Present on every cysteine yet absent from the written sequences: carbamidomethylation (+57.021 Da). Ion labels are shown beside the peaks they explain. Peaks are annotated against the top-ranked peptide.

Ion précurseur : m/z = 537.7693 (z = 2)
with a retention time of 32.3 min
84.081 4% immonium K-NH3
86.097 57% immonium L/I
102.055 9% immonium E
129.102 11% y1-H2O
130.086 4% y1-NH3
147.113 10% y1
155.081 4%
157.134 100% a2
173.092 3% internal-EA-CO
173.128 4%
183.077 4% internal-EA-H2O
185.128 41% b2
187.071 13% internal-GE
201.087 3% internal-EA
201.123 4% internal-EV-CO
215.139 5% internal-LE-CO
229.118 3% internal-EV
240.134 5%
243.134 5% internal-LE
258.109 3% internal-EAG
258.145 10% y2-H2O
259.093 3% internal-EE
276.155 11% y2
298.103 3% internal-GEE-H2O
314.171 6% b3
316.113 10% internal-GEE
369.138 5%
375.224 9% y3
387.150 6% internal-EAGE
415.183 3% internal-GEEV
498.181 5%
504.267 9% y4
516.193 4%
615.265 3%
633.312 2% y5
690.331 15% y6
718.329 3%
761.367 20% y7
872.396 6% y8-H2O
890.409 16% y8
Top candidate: ALEAGEEVEK
Confidence: 0.99
Modifications: none | Formula: C45H75N11O19 | Monoisotopic mass: 1073.5241 Da | Error: -0.0 ppm | Backbone bonds with an ion: 8 of 9 | Residues the ladder does not order: A1-L2

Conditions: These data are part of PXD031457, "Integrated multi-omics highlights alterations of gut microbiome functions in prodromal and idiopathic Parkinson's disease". Cleaved with trypsin. The peptides were measured on Q Exactive HF.